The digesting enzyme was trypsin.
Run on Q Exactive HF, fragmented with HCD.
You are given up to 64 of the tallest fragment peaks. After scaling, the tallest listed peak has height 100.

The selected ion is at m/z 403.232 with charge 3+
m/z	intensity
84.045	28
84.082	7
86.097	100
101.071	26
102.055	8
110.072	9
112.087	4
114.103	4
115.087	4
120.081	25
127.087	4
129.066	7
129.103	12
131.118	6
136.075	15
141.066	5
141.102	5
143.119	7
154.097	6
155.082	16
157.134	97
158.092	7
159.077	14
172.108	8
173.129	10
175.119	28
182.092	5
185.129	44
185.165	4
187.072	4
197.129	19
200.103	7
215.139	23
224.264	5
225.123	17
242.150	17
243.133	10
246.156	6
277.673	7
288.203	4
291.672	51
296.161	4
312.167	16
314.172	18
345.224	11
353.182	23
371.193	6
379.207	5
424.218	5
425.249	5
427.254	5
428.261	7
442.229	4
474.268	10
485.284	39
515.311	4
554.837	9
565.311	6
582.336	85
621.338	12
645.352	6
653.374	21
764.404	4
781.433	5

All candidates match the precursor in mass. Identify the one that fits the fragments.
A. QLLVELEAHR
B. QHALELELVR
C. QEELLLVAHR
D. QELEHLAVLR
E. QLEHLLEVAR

E, i.e. QLEHLLEVAR. The b and y ions that match come to 2 for A, 1 for B, 1 for C, 3 for D and 7 for E.

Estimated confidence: secure, 98%
Peak assignments:
imm E-18: 84.045
imm L/I: 86.097
a1: 101.071
imm E: 102.055
imm H: 110.072
imm R-17: 112.087
y1-17: 158.092
y1: 175.119
b2-17: 225.123
b2: 242.150
y2: 246.156
y3: 345.224
b3-18: 353.182
b3: 371.193
y4: 474.268
b5: 621.338